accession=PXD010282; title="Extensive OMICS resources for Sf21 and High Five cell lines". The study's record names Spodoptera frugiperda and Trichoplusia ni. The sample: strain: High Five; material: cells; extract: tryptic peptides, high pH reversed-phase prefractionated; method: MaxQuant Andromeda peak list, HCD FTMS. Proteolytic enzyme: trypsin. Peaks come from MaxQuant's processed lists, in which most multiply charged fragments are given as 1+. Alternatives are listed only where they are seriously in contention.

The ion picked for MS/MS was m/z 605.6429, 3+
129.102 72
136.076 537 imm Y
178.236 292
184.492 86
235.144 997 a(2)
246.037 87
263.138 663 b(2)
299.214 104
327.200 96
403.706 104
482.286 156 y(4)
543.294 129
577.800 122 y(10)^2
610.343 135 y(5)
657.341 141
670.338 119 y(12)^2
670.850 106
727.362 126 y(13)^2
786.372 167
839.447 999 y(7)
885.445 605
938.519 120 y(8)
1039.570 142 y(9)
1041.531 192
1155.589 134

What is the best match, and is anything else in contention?
VYVNGQDTVTQQHAVR [99%]

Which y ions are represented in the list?
y4, y5, y7, y8, y9, y10, y12 and y13.

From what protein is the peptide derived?
Retinal-specific ATP-binding cassette transporter-like isoform X1 (LOC113505221, A0A7E5WS46, Trichoplusia ni), residues 547 to 562.

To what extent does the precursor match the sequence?
The theoretical m/z is 605.6430, which gives an error of -0.1 ppm.

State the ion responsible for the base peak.
The annotation at m/z 839.447 is y(7), which stands for the last 7 residues (TQQHAVR), charge 1+.